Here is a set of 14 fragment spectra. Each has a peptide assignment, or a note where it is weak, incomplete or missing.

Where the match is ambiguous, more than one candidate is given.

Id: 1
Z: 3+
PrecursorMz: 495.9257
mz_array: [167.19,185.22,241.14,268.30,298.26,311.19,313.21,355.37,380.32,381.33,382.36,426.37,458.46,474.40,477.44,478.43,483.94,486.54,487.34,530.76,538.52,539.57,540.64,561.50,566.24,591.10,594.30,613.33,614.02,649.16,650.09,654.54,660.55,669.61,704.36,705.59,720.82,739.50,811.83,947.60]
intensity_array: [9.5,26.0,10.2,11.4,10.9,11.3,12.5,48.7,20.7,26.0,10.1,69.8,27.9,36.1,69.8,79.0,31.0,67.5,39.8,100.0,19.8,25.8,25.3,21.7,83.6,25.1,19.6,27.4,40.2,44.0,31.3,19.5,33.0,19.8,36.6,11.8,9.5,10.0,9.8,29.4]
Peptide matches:
  LR[Label:13C(6)15N(4)]EEMYDIAGLR[Label:13C(6)15N(4)] - 0.99
Chemical formula: C51[13C]12H104N10[15N]8O20S
Calculated mass: 1484.7560 Da
Bond coverage: 8 of 11
Peak identities: 530.76: b8^2, 566.24: b9^2, 426.37: y4, 355.37: y3, 474.40: b7^2, 947.60: b7, 458.46: y11^3, 381.33: a3, 185.22: y1, 539.57: y9^2 or y5, 538.52: b4, 654.54: y6, 298.26: y2, 167.19: y1-H2O

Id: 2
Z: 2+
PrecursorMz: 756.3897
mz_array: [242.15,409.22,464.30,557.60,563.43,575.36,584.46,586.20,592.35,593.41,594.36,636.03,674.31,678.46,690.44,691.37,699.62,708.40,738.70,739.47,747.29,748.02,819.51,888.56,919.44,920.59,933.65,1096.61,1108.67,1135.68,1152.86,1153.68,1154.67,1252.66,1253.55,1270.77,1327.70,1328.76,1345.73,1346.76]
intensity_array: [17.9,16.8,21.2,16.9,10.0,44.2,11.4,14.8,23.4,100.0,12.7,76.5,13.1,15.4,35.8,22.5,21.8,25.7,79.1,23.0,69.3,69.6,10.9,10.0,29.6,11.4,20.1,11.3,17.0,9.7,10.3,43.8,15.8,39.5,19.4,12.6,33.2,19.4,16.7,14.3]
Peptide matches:
  LQVGYNEDEIR[Label:13C(6)15N(4)]R[Label:13C(6)15N(4)] - 0.99
Chemical formula: C51[13C]12H102N12[15N]8O22
Calculated mass: 1510.7643 Da
Bond coverage: 5 of 11
Peak identities: 593.41: y4, 636.03: y10^2, 747.29: parent-H2O^2, 575.36: y4-H2O, 690.44: y5-H2O, 1327.70: b11, 919.44: b8, 708.40: y5, 464.30: y3, 1328.76: b11 13C, 242.15: b2, 594.36: y4 13C, 1270.77: y10, 920.59: b8 13C, 1096.61: y8-H2O, 819.51: y6-H2O

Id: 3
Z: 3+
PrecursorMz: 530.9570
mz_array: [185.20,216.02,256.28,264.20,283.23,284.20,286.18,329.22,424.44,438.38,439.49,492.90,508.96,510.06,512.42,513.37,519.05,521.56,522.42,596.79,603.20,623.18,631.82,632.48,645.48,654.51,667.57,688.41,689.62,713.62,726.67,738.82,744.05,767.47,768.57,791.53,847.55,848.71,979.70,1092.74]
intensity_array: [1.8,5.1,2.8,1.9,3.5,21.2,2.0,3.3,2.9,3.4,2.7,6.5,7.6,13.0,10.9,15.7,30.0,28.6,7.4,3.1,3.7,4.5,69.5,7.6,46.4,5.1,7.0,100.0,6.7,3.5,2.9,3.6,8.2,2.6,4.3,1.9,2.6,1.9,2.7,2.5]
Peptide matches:
  NTLGNTDIIK[Label:13C(6)15N(2)]NDVR[Label:13C(6)15N(4)] - 0.99
Chemical formula: C53[13C]12H113N15[15N]6O24
Calculated mass: 1589.8492 Da
Bond coverage: 9 of 13
Peak identities: 688.41: y12^2, 631.82: y11^2, 645.48: b12-H2O^2, 284.20: y2, 513.37: y4, 216.02: b2, 654.51: b12^2, 603.20: y10^2, 738.82: y13^2, 438.38: y7^2, 329.22: b3, 596.79: b11^2, 185.20: y1

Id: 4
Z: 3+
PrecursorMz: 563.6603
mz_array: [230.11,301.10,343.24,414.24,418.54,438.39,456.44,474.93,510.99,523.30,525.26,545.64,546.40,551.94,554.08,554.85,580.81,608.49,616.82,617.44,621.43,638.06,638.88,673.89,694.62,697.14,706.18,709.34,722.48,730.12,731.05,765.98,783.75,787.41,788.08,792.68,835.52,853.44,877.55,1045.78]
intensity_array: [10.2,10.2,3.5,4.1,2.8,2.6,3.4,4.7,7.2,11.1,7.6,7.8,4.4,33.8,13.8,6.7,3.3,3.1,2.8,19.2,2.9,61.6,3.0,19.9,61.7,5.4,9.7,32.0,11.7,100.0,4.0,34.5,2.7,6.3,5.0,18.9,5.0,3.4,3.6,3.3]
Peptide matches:
  SALAILATSTPNEVK[Label:13C(6)15N(2)]R[Label:13C(6)15N(4)] - 0.90
Chemical formula: C60[13C]12H127N15[15N]6O24
Calculated mass: 1687.9588 Da
Bond coverage: 6 of 15
Peak identities: 765.98: y14^2, 551.94: y10-H2O^2, 709.34: y13^2, 673.89: y12^2, 617.44: y11^2, 792.68: y15-H2O^2, 525.26: y9^2, 474.93: y8^2, 343.24: b4, 608.49: y11-H2O^2, 438.39: b5-H2O

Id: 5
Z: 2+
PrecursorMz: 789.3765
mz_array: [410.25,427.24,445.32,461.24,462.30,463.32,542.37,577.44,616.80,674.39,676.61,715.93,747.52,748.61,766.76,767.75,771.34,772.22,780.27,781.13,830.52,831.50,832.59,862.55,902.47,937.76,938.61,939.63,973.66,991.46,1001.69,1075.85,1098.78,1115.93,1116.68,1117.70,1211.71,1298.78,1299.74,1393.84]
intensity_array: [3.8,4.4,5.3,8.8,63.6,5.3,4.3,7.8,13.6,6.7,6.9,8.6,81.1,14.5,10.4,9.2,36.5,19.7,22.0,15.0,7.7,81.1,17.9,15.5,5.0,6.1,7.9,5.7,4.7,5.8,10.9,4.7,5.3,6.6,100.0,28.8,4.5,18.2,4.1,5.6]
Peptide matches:
  LR[Label:13C(6)15N(4)]SGYEDAVDYNR[Label:13C(6)15N(4)] - 0.99
Chemical formula: C54[13C]12H100N12[15N]8O24
Calculated mass: 1576.7385 Da
Bond coverage: 9 of 12
Peak identities: 1116.68: b10, 831.50: b7, 747.52: y6, 462.30: y3, 1117.70: b10 13C, 780.27: parent-H2O^2, 1298.78: y11, 832.59: b7 13C, 862.55: y7, 748.61: y6 13C, 1001.69: b9, 577.44: y4, 676.61: y5, 991.46: y8, 1393.84: b12, 1098.78: b10-H2O, 445.32: y3-NH3, 463.32: y3 13C, 902.47: b8, 1211.71: y10, 1299.74: y11 13C

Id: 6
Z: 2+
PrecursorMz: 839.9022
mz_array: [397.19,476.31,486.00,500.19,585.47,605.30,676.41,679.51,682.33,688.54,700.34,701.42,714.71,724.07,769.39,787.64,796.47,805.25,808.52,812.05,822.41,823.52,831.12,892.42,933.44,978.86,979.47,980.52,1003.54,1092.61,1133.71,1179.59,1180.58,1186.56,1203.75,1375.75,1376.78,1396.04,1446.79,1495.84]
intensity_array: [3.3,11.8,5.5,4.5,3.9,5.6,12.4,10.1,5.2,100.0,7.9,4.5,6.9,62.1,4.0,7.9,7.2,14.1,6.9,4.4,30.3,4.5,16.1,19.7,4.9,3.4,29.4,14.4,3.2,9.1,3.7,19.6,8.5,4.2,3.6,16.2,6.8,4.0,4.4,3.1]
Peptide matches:
  TMAPVSLSSEAEYQR[Label:13C(6)15N(4)] - 0.99
Chemical formula: C64[13C]6H113N15[15N]4O26S
Calculated mass: 1677.7908 Da
Bond coverage: 10 of 14
Peak identities: 688.54: y12^2, 724.07: y13^2, 979.47: y8, 892.42: y7, 1179.59: y10, 1375.75: y12, 831.12: parent-H2O^2, 980.52: y8 13C, 805.25: y6, 676.41: y5, 476.31: y3, 679.51: y12-H2O^2, 1092.61: y9, 1180.58: y10 13C, 700.34: b7, 1376.78: y12 13C, 605.30: y4, 682.33: b7-H2O, 500.19: b5, 701.42: b7 13C, 1446.79: y13, 1186.56: b12-NH3, 769.39: b8-H2O, 1203.75: b12, 1003.54: b10

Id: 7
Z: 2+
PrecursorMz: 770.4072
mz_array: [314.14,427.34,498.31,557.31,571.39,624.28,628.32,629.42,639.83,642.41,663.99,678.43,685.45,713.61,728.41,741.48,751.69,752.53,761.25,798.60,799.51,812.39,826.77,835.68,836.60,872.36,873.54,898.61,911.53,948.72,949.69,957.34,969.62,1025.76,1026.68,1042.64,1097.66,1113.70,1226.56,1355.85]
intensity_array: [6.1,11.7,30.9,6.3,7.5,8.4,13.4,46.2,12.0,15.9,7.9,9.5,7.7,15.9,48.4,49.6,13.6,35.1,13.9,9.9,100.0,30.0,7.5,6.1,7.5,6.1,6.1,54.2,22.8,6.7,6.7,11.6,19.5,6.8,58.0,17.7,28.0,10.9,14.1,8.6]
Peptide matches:
  IAEEAGAVAVMALER[Label:13C(6)15N(4)] - 0.99
Chemical formula: C59[13C]6H112N14[15N]4O22S
Calculated mass: 1538.8002 Da
Bond coverage: 10 of 14
Peak identities: 799.51: y7, 1026.68: y10, 898.61: y8, 741.48: b8, 728.41: y6, 629.42: y5, 498.31: y4, 812.39: b9, 1097.66: y11, 911.53: b10, 969.62: y9, 1042.64: b11, 642.41: b7, 1226.56: y12 or b13, 761.25: parent-H2O^2, 427.34: y3, 1113.70: b12, 678.43: y13^2, 1355.85: y13 or b14, 624.28: b7-H2O, 571.39: b6

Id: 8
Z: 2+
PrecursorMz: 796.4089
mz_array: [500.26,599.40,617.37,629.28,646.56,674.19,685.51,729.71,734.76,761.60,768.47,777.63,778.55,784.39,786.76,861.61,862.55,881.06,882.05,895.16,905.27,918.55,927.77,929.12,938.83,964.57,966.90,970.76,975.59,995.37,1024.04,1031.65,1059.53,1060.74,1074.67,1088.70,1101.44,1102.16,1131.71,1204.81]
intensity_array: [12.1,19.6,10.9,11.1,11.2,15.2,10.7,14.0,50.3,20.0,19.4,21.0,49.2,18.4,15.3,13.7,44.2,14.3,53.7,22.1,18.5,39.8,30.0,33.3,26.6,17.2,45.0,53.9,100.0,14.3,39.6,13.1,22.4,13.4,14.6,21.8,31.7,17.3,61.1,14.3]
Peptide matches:
  EMSIGVITNDIYTK[Label:13C(6)15N(2)] - 0.90
Chemical formula: C63[13C]6H114N14[15N]2O24S
Calculated mass: 1590.8055 Da
Bond coverage: 5 of 13
Peak identities: 975.59: y8, 1131.71: y10, 862.55: y7, 761.60: y6, 599.40: b6-H2O, 1074.67: y9, 500.26: b5-H2O, 617.37: b6

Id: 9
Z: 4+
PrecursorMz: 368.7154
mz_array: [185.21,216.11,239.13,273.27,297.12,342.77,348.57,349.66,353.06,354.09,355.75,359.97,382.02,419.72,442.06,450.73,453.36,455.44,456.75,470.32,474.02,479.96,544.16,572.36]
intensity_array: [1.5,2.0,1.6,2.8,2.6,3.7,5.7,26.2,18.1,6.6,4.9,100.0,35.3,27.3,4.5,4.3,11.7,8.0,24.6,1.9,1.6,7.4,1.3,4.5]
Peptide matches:
  NTIPHTFLHLIR[Label:13C(6)15N(4)] - 0.99
Chemical formula: C62[13C]6H108N16[15N]4O16
Calculated mass: 1470.8335 Da
Bond coverage: 5 of 11
Peak identities: 382.02: y9^3, 419.72: y10^3, 349.66: y8^3, 453.36: y11^3, 455.44: y7^2, 572.36: y9^2, 216.11: b2

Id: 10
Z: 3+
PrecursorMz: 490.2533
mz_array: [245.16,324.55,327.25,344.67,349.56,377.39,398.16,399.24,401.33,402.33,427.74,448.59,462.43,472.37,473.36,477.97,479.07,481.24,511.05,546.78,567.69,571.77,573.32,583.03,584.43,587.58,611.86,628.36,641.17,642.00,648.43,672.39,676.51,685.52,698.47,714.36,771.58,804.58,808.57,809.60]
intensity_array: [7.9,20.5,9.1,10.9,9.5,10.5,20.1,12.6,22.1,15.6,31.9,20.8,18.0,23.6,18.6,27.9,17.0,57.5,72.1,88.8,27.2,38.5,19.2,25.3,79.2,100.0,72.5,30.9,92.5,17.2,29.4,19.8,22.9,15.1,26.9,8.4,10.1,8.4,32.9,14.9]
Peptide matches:
  GGVIMDVVNAEQAR[Label:13C(6)15N(4)] - 0.85
Chemical formula: C54[13C]6H103N15[15N]4O21S
Calculated mass: 1467.7379 Da
Bond coverage: 6 of 13
Peak identities: 584.43: y5, 571.77: y10^2, 628.36: y11^2, 698.47: y6, 672.39: b7, 573.32: b6, 377.39: b8-H2O^2, 771.58: b8, 327.25: b4

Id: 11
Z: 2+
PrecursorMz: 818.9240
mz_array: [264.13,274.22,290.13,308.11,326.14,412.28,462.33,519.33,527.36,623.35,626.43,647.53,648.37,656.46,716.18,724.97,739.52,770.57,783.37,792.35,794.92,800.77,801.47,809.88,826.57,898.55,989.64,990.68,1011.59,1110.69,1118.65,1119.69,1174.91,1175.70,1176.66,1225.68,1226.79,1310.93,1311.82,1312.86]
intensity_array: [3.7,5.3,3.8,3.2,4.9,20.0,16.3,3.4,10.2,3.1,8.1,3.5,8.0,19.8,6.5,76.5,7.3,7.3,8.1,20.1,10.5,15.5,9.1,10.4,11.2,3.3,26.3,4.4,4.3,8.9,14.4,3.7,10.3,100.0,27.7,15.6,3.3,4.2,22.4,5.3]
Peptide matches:
  STHK[Label:13C(6)15N(2)]GEYSLVDLNR[Label:13C(6)15N(4)] - 0.99
Chemical formula: C57[13C]12H111N15[15N]6O24
Calculated mass: 1635.8336 Da
Bond coverage: 10 of 13
Peak identities: 1175.70: y10, 724.97: y12^2, 1176.66: y10 13C, 989.64: y8, 1311.82: y11, 412.28: y3, 656.46: y11^2, 462.33: b4, 1225.68: b11, 1118.65: y9, 826.57: y7, 809.88: parent-H2O^2, 527.36: y4, 1110.69: b10, 626.43: y5, 648.37: b6, 739.52: y6, 1312.86: y11 13C, 326.14: b3, 990.68: y8 13C, 1011.59: b9, 1119.69: y9 13C, 647.53: y11-H2O^2, 519.33: b5, 1226.79: b11 13C, 898.55: b8, 308.11: b3-H2O

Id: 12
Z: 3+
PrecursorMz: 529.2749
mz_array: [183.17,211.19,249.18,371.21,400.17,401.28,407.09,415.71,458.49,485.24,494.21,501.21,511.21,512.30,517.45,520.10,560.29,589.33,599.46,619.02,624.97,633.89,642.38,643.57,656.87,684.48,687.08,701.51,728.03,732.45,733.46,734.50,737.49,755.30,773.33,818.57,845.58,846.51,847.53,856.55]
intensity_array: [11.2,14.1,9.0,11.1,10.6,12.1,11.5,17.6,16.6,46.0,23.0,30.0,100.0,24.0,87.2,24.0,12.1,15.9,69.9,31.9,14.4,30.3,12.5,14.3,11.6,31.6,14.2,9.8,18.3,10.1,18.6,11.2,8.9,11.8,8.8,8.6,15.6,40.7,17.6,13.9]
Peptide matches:
  ISSEDIQTLVEWR[Label:13C(6)15N(4)] - 0.30
Peak identities: 599.46: y4, 485.24: b9-H2O^2, 494.21: b9^2, 728.03: y12-H2O^2, 407.09: y6^2, 183.17: b2-H2O, 371.21: y2, 701.51: b12^2, 773.33: b7

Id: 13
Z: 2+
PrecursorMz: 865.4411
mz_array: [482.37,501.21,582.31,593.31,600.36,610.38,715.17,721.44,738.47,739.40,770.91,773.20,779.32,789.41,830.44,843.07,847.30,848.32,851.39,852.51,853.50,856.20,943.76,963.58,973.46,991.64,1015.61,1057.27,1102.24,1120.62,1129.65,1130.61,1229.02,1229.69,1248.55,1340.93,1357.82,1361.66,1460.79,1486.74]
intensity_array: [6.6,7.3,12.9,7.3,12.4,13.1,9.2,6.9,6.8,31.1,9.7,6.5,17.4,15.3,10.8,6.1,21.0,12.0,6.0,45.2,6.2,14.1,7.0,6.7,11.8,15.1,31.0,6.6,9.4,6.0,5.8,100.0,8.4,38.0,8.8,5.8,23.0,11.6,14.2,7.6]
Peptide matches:
  TAAEQVDYLEQLVDK[Label:13C(6)15N(2)] - 0.99
Chemical formula: C69[13C]6H120N16[15N]2O28
Calculated mass: 1728.8661 Da
Bond coverage: 12 of 14
Peak identities: 1130.61: y9, 852.51: y7, 1229.69: y10, 739.40: y6, 1015.61: y8, 1357.82: y11, 779.32: y13^2, 991.64: b9, 1460.79: b13, 610.38: y5, 582.31: b6-H2O, 600.36: b6, 973.46: b9-H2O, 1361.66: b12, 1248.55: b11, 1486.74: y12, 501.21: b5, 593.31: y5-NH3, 721.44: y6-H2O, 963.58: a9, 482.37: y4, 853.50: y7 13C, 1120.62: b10

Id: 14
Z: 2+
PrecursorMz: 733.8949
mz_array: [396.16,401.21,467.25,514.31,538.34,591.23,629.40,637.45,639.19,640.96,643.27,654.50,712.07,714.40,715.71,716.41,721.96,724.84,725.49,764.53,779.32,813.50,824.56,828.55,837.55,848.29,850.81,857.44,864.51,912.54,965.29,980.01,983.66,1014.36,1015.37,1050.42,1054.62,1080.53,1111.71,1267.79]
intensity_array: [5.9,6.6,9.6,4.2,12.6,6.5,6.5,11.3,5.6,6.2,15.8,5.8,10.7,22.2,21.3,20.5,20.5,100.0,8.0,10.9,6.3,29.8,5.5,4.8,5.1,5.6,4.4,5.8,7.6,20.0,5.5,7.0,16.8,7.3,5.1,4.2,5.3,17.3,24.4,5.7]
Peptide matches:
  QAGVGAAVVAELSER[Label:13C(6)15N(4)] - 0.99
Chemical formula: C55[13C]6H105N15[15N]4O22
Calculated mass: 1465.7764 Da
Bond coverage: 10 of 14
Peak identities: 724.84: parent-H2O^2, 813.50: y7, 1111.71: y11, 714.40: y6, 912.54: y8, 983.66: y9, 643.27: y5, 538.34: b7-NH3, 637.45: b8-NH3, 467.25: b6-NH3, 401.21: y3, 396.16: b5-NH3, 654.50: b8, 1267.79: y13, 824.56: b10, 1054.62: y10, 514.31: y4

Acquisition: Source organism: Staphylococcus aureus subsp. aureus str. Newman. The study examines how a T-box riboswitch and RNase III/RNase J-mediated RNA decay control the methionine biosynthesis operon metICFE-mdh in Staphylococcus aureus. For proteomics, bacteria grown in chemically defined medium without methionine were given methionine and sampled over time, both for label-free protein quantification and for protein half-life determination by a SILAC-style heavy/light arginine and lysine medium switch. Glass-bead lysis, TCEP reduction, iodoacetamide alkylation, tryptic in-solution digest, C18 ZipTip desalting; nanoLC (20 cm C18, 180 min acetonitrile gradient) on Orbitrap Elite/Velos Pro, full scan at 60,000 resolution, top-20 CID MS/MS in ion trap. The proteins underwent trypsin digestion. Expect fragment mass errors of up to 0.5 m/z.